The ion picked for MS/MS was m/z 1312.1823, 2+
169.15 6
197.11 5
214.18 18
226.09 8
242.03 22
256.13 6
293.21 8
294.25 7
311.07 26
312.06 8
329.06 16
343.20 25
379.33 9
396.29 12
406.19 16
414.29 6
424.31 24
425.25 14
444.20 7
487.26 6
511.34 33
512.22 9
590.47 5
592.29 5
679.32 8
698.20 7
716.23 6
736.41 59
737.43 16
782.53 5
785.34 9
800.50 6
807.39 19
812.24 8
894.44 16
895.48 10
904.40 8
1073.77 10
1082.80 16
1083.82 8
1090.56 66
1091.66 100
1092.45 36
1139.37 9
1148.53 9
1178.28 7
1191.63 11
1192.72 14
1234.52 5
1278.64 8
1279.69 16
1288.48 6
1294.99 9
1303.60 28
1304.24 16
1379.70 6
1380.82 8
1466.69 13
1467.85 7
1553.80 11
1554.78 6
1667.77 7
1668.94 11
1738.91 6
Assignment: QISIPASTSANSSTSTPVSAPQPAPVK
Confidence: firm
Error: -0.0 ppm
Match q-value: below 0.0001
From protein: tRNA-binding domain-containing protein (XELAEV_18005697mg, A0A974DXS0)
Location: 86-112
Species: Xenopus laevis
Neutral mass: 2622.350 Da
Peak assignments: {"a2": 214.18, "b2": 242.03, "b3-H2O": 311.07, "b3": 329.06, "y3": 343.20, "y4-H2O": 396.29, "b4-H2O": 424.31, "y5": 511.34, "y5 13C": 512.22, "b6-H2O": 592.29, "b7-H2O": 679.32, "y7": 736.41, "y7 13C": 737.43, "y8": 807.39, "y9": 894.44, "y9 13C": 895.48, "y19-H2O(2+)": 904.40, "y11": 1090.56, "y23(2+)": 1091.66, "b12-H2O or y24-H2O(2+)": 1139.37, "y24(2+)": 1148.53, "y12": 1191.63, "y13": 1278.64, "y14": 1379.70, "y15": 1466.69, "y15 13C": 1467.85, "y16": 1553.80, "y16 13C": 1554.78, "y17": 1667.77, "y18": 1738.91}

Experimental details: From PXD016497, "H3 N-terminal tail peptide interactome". In terms of species, the sample is from Xenopus laevis. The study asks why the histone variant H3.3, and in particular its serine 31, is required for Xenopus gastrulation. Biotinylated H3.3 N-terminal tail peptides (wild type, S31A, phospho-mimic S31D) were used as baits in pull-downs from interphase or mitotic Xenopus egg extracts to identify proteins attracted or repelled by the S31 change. Recorded for this sample: material: egg extract; extract: biotinylated H3.3 N-terminal tail peptide pull-down, streptavidin beads. Digestion protease: trypsin. MS2 spectra: HCD, acquired on Orbitrap Fusion. Expect fragment mass errors of up to 0.5 m/z.